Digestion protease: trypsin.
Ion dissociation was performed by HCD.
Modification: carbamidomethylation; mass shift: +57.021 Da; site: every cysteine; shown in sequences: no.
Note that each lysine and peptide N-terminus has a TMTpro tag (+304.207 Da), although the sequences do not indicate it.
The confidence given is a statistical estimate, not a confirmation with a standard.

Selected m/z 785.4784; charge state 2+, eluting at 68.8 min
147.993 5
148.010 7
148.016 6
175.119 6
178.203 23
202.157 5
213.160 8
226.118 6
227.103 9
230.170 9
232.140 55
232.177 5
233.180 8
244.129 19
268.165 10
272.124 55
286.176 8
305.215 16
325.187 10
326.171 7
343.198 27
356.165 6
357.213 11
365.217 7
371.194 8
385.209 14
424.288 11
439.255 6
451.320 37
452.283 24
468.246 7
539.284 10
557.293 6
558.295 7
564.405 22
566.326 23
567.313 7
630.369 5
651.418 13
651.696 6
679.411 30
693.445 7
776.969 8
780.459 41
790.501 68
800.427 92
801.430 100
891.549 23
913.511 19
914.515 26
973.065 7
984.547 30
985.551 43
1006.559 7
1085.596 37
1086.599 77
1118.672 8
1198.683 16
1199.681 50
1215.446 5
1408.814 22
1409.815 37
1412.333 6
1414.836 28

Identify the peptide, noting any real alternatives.
FNITPEIK
Estimated probability: 99%
Other possibilities: none in contention

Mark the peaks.
451.32  y1 +K
564.41  y2 +I
693.45  y3 +E
790.50  y4 +P
891.55  y5 +T
1118.67  y7 +NI
452.28  b1 +F
566.33  b2 +N
679.41  b3 +I
780.46  b4 +T
1006.56  b6 +PE
424.29  a1
651.42  a3
776.97  p-NH3++
305.22  whole tag

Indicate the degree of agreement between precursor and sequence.
The mass error is 0.0 ppm, as the calculated m/z is 785.4784.

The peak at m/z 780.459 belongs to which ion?
The annotation at m/z 780.459 is b4, which stands for the first 4 residues (FNIT), charge 1+.

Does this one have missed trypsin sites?
None present.

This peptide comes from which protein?
Carnitine O-acetyltransferase (Crat, P47934), residues 383 to 390.